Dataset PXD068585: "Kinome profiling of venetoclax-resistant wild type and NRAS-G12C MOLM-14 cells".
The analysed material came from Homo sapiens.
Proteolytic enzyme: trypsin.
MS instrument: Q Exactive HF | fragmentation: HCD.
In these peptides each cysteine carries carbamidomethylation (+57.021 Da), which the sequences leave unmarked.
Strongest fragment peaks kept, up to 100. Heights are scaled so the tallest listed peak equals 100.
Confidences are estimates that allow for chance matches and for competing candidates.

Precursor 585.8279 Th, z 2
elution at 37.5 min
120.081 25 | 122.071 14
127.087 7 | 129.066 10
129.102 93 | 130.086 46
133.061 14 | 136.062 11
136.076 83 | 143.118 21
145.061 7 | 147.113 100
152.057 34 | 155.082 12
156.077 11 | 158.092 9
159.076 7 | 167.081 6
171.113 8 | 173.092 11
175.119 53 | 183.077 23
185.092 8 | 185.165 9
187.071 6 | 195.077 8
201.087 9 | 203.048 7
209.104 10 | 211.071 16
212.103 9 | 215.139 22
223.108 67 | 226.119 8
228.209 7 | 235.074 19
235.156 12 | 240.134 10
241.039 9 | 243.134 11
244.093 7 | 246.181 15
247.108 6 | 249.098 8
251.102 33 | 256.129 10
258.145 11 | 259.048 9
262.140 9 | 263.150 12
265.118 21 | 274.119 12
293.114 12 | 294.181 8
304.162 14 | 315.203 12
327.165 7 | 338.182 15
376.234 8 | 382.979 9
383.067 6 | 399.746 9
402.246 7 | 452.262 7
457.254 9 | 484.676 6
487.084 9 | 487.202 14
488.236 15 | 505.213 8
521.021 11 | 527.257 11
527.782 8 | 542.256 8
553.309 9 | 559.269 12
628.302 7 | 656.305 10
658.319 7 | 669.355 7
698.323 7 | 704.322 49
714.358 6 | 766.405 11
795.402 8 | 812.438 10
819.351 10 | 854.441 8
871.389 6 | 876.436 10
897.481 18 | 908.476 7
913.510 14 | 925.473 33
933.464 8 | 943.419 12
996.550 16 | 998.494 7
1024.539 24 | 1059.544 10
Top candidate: GSLDERPVAVK
Estimated confidence: 0.99
Chemical formula: C50H87N15O17 | Monoisotopic mass: 1169.6404 Da | Mass error: +0.7 ppm | Intensity explained: 27% | Protein: Bone morphogenetic protein receptor type-2 (BMPR2, Q13873) | Protein positions: 220-230 | Species: Homo sapiens | Neutral mass: 1169.641 Da
Assigned peaks: 147.11: y1, 246.18: y2, 399.75: y7 2+, 913.51: y8, 457.25: y8 2+, 145.06: b2, 258.15: b3, 658.32: b6, 854.44: b8, 925.47: b9, 1024.54: b10, 129.10: y1-H2O, 130.09: y1-NH3, 240.13: b3-H2O, 897.48: a9, 996.55: a10